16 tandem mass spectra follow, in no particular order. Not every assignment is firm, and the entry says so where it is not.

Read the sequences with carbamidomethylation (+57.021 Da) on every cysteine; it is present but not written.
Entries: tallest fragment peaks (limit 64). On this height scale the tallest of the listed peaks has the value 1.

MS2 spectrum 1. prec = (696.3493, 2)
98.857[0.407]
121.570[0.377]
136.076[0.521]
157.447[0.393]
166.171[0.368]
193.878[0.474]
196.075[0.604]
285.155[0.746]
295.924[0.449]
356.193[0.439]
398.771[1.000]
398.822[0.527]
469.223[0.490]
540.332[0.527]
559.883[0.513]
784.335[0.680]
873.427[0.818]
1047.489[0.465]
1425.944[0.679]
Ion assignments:
y(7)++: 469.223
b(3)+: 285.155
b(4)+: 356.193
immonium Y: 136.076
Peptide call: LGNAVHAMIM(ox)YR [55%] or LGNAVHAM(ox)IMYR [35%]
Same sequence; the site is what is uncertain.
Source protein: Carnitine O-palmitoyltransferase 1, muscle isoform (Cpt1b, Q924X2)
Taxon: Mus musculus

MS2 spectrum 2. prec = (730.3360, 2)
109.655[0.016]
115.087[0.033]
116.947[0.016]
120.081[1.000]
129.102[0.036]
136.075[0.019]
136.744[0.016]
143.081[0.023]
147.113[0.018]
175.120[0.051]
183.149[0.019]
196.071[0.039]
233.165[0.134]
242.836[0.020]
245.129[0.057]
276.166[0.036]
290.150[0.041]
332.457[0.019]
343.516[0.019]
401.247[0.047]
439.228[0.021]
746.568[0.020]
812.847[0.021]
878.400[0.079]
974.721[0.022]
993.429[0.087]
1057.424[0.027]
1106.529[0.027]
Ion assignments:
y(1)+: 175.120
y(2)+: 276.166
y(3)+: 439.228
y(8)+: 1057.424
b(2)+: 143.081
b(3)+: 290.150
a(2)+: 115.087
immonium F: 120.081
immonium Y: 136.075
Peptide call: AAFIDNM(ox)NQYTR [99%]
Share of listed intensity explained: 64%
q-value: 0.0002
Source protein: Kynurenine--oxoglutarate transaminase 3 (Kyat3, Q71RI9)
Taxon: Mus musculus

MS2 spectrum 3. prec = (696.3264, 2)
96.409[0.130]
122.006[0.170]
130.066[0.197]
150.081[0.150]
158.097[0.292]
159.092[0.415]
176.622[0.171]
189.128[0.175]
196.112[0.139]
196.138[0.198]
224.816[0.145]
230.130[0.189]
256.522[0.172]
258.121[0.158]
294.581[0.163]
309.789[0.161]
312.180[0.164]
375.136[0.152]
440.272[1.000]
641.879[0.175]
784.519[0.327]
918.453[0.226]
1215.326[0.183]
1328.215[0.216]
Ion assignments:
y(3)+: 440.272
y(7)+: 918.453
b(2)+: 258.121
a(2)+: 230.130
immonium W: 159.092
Peptide call: WASEPEHDHRK [90%]
Share of listed intensity explained: 36%
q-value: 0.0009
Source protein: Cytochrome c1, heme protein, mitochondrial (Cyc1, Q9D0M3)
Taxon: Mus musculus

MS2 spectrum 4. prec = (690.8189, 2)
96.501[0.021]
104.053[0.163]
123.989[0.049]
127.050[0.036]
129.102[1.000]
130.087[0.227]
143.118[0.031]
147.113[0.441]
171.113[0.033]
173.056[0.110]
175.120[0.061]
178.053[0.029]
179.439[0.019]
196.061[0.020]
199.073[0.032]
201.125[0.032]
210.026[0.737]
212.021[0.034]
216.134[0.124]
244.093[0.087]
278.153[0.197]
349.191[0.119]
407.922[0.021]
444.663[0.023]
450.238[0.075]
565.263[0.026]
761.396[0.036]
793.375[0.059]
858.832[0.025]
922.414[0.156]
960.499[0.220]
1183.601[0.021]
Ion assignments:
y(1)+: 147.113
y(2)+: 278.153
y(3)+: 349.191
y(4)+: 450.238
y(5)+: 565.263
y(7)+: 793.375
y(8)+: 922.414
b(2)+: 173.056
b(3)+: 244.093
y(1)-H2O+: 129.102
y(1)-NH3+: 130.087
immonium M: 104.053
Peptide call: GDASKEDIDTAMK [99%]
Share of listed intensity explained: 62%
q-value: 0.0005
Source protein: Hydroxyacyl-coenzyme A dehydrogenase, mitochondrial (Hadh, Q61425)
Taxon: Mus musculus

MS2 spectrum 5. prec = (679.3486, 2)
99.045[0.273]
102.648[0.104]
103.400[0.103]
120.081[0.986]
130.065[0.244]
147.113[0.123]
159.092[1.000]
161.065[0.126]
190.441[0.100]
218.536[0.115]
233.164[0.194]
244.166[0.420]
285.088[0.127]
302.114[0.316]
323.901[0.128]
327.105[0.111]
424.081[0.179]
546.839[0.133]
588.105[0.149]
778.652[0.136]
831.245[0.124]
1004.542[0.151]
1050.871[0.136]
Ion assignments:
y(1)+: 147.113
y(2)+: 244.166
b(2)+: 302.114
immonium W: 159.092
Peptide call: WDAWNALGSLPK [90%]
Share of listed intensity explained: 34%
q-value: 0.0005
Source protein: Enoyl-CoA delta isomerase 2 (Eci2, Q9WUR2)
Taxon: Mus musculus

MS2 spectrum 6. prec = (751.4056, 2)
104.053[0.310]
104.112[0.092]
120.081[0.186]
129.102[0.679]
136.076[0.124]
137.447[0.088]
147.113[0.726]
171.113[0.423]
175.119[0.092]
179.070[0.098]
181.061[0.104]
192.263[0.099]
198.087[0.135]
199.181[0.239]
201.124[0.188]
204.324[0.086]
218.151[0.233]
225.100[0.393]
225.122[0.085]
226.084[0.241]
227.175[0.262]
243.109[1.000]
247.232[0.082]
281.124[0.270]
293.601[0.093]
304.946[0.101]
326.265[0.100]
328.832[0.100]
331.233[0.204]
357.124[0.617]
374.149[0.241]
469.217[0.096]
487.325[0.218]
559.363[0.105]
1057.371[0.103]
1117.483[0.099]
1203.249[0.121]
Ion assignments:
y(1)+: 147.113
y(2)+: 218.151
y(3)+: 331.233
y(5)+: 487.325
b(2)+: 243.109
b(3)+: 374.149
y(1)-H2O+: 129.102
y(2)-NH3+: 201.124
b(2)-H2O+: 225.100
b(2)-NH3+: 226.084
b(3)-NH3+: 357.124
internal IG: 171.113
immonium M: 104.053
Peptide call: QNMLQGTEIGVLAK [90%]
Share of listed intensity explained: 65%
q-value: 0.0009
Source protein: GTP:AMP phosphotransferase AK3, mitochondrial (Ak3, Q9WTP7)
Taxon: Mus musculus

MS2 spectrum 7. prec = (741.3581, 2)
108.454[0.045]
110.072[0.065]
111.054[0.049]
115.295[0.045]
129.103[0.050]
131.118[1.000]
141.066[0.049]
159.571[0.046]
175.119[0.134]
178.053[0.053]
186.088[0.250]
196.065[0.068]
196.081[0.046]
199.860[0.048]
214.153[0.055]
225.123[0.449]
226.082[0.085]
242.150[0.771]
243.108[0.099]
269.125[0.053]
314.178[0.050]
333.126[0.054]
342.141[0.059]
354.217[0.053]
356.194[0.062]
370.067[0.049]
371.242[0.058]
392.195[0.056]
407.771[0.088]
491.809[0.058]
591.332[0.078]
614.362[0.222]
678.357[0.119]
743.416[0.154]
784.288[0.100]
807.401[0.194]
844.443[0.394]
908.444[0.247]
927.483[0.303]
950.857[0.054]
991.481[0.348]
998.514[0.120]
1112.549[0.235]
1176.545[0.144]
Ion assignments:
y(1)+: 175.119
y(5)+: 591.332
y(6)+: 678.357
y(7)+: 807.401
y(8)+: 908.444
b(2)+: 242.150
b(3)+: 356.194
y(3)-CH4SO+: 371.242
y(6)-CH4SO+: 614.362
y(9)-CH4SO+: 991.481
b(2)-NH3+: 225.123
a(2)+: 214.153
internal NAM(ox): 333.126
Peptide call: LQNAM(ox)TESGVM(ox)LR [99%]
Share of listed intensity explained: 41%
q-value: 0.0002
Source protein: Large ribosomal subunit protein uL18m (Mrpl18, Q9CQL5)
Taxon: Mus musculus

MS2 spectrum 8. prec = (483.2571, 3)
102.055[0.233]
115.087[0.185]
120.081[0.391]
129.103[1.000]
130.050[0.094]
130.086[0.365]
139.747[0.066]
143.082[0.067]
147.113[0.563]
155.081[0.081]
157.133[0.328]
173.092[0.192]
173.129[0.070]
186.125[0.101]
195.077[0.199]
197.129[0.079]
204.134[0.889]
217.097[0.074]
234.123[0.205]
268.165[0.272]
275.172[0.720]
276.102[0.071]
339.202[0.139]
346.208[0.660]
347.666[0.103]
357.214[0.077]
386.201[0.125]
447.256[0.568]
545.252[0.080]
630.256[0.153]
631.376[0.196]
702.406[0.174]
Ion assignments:
y(1)+: 147.113
y(2)+: 204.134
y(3)+: 275.172
y(4)+: 346.208
y(5)+: 447.256
y(7)+: 631.376
b(2)+: 276.102
y(1)-H2O+: 129.103
y(1)-NH3+: 130.086
y(2)-H2O+: 186.125
b(5)-NH3+: 630.256
internal AA-CO: 115.087
internal AA: 143.082
internal TA-H2O: 155.081
internal TA: 173.092
internal AALT: 357.214
immonium E: 102.055
Peptide call: QM(ox)KNEVAALTAAGK [99%]
Share of listed intensity explained: 72%
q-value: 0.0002
Source protein: ATP synthase F(1) complex subunit gamma, mitochondrial (Atp5f1c, Q91VR2)
Taxon: Mus musculus

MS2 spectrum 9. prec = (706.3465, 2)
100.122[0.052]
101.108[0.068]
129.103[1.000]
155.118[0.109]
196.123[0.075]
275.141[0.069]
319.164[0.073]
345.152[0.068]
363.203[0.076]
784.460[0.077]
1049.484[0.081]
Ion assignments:
y(3)+: 319.164
y(10)+: 1049.484
b(3)+: 363.203
y(1)-H2O+: 129.103
b(2)-NH3+: 275.141
a(1)+: 101.108
Peptide call: KYAPGYNAEVGDK [60%]

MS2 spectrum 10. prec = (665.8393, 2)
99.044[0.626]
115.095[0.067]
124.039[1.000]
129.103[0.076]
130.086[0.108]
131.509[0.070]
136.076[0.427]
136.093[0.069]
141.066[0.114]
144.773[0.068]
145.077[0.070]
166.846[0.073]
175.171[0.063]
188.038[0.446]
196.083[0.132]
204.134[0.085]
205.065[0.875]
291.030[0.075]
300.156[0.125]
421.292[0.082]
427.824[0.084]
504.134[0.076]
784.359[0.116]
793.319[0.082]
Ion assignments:
y(2)+: 204.134
b(2)+: 205.065
y(1)-H2O+: 129.103
y(1)-NH3+: 130.086
b(2)-CH4SO+: 141.066
internal DLA: 300.156
immonium Y: 136.076
Peptide call: GM(ox)LLDLAYAYGK [60%]

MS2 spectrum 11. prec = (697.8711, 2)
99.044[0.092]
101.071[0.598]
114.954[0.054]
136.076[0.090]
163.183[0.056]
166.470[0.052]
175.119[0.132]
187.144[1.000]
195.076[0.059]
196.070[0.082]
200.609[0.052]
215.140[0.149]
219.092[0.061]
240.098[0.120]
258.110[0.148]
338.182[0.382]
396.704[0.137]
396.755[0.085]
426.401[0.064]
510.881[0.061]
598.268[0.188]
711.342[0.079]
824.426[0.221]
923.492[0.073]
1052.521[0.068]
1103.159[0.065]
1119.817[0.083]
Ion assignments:
y(1)+: 175.119
y(2)+: 338.182
y(4)+: 598.268
y(5)+: 711.342
y(6)+: 824.426
y(7)+: 923.492
b(2)+: 215.140
a(2)+: 187.144
internal QE-H2O: 240.098
internal QE: 258.110
immonium Q: 101.071
immonium Y: 136.076
Peptide call: TLQEVLIMEYR [99%]
Share of listed intensity explained: 75%
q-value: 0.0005
Source protein: 3-hydroxyisobutyryl-CoA hydrolase, mitochondrial (Hibch, Q8QZS1)
Taxon: Mus musculus

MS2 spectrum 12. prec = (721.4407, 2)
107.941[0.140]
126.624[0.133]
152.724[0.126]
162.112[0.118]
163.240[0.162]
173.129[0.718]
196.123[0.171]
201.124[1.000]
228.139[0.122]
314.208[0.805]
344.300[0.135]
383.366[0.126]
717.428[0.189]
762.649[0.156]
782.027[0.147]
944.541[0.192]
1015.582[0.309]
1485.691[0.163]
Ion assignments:
y(7)+: 717.428
y(9)+: 944.541
y(10)+: 1015.582
b(2)+: 201.124
b(3)+: 314.208
a(2)+: 173.129
Peptide call: TVLLANIGTISAIR [90%]
Share of listed intensity explained: 65%
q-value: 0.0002
Source protein: PGC-1 and ERR-induced regulator in muscle protein 1 (Perm1, Q149B8)
Taxon: Mus musculus

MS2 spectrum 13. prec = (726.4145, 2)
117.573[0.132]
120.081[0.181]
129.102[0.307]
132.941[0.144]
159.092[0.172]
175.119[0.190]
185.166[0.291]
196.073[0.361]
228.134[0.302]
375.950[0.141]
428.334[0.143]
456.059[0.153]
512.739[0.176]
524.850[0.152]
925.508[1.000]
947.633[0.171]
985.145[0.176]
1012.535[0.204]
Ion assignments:
y(1)+: 175.119
y(9)+: 925.508
y(10)+: 1012.535
b(3)+: 228.134
Peptide call: GGLVISPEGLSPAVR [90%]
Share of listed intensity explained: 39%
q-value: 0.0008

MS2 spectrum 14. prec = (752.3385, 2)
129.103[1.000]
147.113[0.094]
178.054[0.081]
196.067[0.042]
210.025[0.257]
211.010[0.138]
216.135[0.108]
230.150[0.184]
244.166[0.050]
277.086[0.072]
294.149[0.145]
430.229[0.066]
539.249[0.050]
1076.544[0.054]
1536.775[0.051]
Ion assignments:
y(1)+: 147.113
y(2)+: 294.149
b(2)+: 277.086
y(1)-H2O+: 129.103
y(2)-CH4SO+: 230.150
y(4)-CH4SO+: 430.229
Peptide call: EM(ox)SKEFIEAEM(ox)K [90%]
Share of listed intensity explained: 65%
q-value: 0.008
Source protein: NAD(P) transhydrogenase, mitochondrial (Nnt, Q61941)
Taxon: Mus musculus

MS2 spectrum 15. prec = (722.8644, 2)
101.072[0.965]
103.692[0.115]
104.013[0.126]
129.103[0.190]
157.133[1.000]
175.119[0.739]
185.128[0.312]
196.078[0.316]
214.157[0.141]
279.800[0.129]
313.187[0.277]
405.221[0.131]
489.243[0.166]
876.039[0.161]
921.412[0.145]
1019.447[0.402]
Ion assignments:
y(1)+: 175.119
y(4)+: 489.243
b(2)+: 185.128
b(3)+: 313.187
a(2)+: 157.133
immonium Q: 101.072
Peptide call: ALQICQEIQGER [90%]
Share of listed intensity explained: 65%
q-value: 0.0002
Source protein: Tetratricopeptide repeat protein 19, mitochondrial (Ttc19, Q8CC21)
Taxon: Mus musculus

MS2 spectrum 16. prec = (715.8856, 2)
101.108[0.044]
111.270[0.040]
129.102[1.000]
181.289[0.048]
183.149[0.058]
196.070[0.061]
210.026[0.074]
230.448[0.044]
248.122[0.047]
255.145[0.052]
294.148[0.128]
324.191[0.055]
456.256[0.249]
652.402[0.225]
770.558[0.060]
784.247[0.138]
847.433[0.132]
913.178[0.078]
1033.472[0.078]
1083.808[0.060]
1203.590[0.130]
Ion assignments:
y(4)+: 456.256
y(7)+: 847.433
y(11)+: 1203.590
y(2)-NH3+: 255.145
a(1)+: 101.108
Peptide call: KVAVADYVEPSPR [90%]
Share of listed intensity explained: 22%
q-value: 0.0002
Source protein: Thioredoxin reductase 2, mitochondrial (Txnrd2, Q9JLT4)
Taxon: Mus musculus

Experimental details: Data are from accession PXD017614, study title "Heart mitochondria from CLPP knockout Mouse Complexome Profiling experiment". The biological source of the sample is Mus musculus. Digestion of the proteins employed trypsin. Tandem mass spectra were obtained on Q Exactive. Where isotope peaks gave a fragment's charge, it was converted to its singly charged m/z.